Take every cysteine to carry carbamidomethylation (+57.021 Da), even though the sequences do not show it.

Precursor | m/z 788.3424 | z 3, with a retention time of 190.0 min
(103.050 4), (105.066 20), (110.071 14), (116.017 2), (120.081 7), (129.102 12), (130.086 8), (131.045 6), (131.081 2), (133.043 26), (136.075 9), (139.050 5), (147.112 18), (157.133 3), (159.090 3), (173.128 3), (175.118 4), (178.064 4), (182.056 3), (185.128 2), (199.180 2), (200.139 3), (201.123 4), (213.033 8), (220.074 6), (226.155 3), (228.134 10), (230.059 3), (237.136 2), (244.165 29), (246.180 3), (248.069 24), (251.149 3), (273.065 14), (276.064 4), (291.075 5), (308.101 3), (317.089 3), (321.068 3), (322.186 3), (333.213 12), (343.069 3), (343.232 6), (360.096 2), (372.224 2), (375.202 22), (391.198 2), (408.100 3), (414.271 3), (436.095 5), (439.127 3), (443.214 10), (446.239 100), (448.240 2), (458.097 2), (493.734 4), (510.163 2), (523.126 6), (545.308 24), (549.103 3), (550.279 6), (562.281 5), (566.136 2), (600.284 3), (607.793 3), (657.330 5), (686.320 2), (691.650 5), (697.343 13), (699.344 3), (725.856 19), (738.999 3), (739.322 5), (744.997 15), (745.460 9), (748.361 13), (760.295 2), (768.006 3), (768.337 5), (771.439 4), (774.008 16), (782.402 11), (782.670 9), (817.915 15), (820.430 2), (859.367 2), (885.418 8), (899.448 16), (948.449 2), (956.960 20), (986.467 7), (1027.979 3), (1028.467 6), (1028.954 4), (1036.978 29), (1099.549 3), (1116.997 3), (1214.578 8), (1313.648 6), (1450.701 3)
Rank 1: [Carbamyl]-SCCDYALHVDITHWNDSVK (near certain)
Modifications: carbamylation on the N-terminus | Calculated monoisotopic mass: 2362.0107 Da | Precursor error: -2.2 ppm | Share of listed intensity explained: 48% | Source protein: Dihydropyrimidinase-related protein 3 (DPYSL3, Q14195) | Protein positions: 131-149 | Protein's organism: Homo sapiens | Precursor neutral mass: 2362.005 Da
Labelled peaks: y1 147.112 | y2 246.180 | y3 333.213 | y4 448.240 | y5 562.281 | y6 748.361 | y7 885.418 | y7++ 443.214 | y8 986.467 | y8++ 493.734 | y9 1099.549 | y9++ 550.279 | y10 1214.578 | y10++ 607.793 | y11 1313.648 | y11++ 657.330 | y12 1450.701 | y12++ 725.856 | y13++ 782.402 | y14++ 817.915 | y15++ 899.448 | y16++ 956.960 | y17++ 1036.978 | y17+++ 691.650 | y18++ 1116.997 | y18+++ 744.997 | b1 131.045 | b2 291.075 | b4 566.136 | y1-H2O 129.102 | y1-NH3 130.086 | y16-NH3++ 948.449 | y17-H2O++ 1027.979 | y17-NH3++ 1028.467 | b2-H2O 273.065 | a1 103.050 | precursor-NH3+++ 782.670 | internal-ALH 322.186 | internal-CCD 436.095 | internal-CDY 439.127 | internal-CDYA 510.163 | H immonium 110.071 | C(cam) immonium 133.043 | Y immonium 136.075 | W immonium 159.090

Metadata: Organism(s): Homo sapiens. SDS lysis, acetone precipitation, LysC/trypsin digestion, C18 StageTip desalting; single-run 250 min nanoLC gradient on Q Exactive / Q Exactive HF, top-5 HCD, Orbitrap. The sample: material: cell line; strain: 59M. The digesting enzyme was trypsin. MS2 fragmentation method: HCD.